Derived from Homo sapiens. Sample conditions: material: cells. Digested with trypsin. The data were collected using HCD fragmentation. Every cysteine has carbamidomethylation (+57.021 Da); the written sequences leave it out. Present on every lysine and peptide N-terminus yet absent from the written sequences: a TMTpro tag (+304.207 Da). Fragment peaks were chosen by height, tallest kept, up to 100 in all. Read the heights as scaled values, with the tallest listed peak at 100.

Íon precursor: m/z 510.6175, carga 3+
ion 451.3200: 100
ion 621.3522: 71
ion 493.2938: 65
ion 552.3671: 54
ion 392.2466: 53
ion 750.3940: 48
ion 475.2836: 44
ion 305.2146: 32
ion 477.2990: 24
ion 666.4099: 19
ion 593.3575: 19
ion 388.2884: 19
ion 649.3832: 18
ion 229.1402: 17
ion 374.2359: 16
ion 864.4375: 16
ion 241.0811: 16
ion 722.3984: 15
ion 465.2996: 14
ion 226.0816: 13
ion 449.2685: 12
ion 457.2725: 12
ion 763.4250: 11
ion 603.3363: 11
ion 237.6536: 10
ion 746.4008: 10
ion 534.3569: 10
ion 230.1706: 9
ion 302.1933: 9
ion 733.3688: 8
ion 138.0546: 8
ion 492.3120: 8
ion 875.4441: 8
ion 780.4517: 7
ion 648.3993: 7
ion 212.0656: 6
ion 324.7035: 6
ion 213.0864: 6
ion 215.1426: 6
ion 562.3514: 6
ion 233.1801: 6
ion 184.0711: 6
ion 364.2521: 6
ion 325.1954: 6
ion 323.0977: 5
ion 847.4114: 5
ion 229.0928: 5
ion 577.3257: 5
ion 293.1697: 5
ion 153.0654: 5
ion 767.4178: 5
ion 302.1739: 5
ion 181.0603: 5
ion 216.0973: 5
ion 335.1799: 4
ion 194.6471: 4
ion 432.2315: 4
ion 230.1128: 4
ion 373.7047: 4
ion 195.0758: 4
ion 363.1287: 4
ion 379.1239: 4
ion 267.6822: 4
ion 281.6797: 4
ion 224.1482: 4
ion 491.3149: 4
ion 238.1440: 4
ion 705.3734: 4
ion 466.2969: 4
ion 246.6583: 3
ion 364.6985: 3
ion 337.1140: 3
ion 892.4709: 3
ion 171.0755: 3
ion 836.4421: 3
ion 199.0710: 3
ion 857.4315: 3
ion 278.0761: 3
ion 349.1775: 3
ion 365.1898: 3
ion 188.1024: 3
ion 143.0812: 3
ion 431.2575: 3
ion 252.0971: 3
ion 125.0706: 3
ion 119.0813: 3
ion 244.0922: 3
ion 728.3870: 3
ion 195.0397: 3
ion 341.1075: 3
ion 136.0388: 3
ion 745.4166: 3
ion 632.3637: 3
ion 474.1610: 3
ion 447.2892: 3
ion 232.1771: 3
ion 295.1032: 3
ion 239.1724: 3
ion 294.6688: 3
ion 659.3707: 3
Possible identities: {"STQENNTK": "99%"}
Mods: only the fixed ones | Calculated mass: 1528.8342 Da | Precursor mass error: -2.3 ppm | Explained intensity: 64% | Protein's organism: Homo sapiens | Observed mass: 1528.831 Da | Order not fixed by the main ion series: none
Matched peaks:
- 188.10: internal NT-CO
- 216.10: internal NT
- 226.08: internal EN-H2O
- 229.09: internal NN
- 230.11: internal TQ
- 244.09: internal EN
- 267.68: y2-H2O^2
- 305.21: intact tag
- 324.70: y3-H2O^2
- 325.20: y3-NH3^2
- 364.25: a1
- 392.25: b1
- 451.32: y1
- 465.30: a2
- 475.28: b2-H2O
- 493.29: b2
- 534.36: y2-H2O
- 552.37: y2
- 593.36: a3
- 603.34: b3-H2O
- 621.35: b3
- 648.40: y3-H2O
- 649.38: y3-NH3
- 666.41: y3
- 722.40: a4
- 733.37: b4-NH3
- 750.39: b4
- 763.43: y4-NH3
- 780.45: y4
- 836.44: a5
- 847.41: b5-NH3
- 864.44: b5
- 892.47: y5-NH3